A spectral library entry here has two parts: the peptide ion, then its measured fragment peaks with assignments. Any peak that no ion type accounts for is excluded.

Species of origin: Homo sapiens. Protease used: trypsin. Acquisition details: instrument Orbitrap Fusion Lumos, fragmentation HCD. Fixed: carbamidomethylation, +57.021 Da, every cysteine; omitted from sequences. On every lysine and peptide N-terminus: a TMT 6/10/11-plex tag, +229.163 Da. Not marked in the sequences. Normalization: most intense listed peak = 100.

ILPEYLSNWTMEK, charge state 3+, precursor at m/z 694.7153
136.08 : 57% (Imm-Y)
159.09 : 57% (Imm-W)
173.13 : 9% (internal-LS-CO)
199.11 : 6% (internal-PE-CO)
201.12 : 7% (internal-LS)
227.10 : 9% (internal-PE)
230.17 : 100% (whole tag)
315.26 : 10% (a1)
343.26 : 26% (b1)
376.28 : 72% (y1)
456.34 : 66% (b2)
487.31 : 12% (y2-H2O)
505.32 : 63% (y2)
636.36 : 81% (y3)
654.44 : 6% (a4)
682.43 : 92% (b4)
719.40 : 9% (y4-H2O)
737.41 : 71% (y4)
845.50 : 83% (b5)
923.48 : 24% (y5)
958.58 : 26% (b6)
1027.60 : 11% (b7-H2O)
1045.61 : 14% (b7)
1046.61 : 15% (b7 isotope)
1107.53 : 6% (y7-NH3)
1141.64 : 6% (b8-H2O)
1159.65 : 21% (b8)
Probability: 99%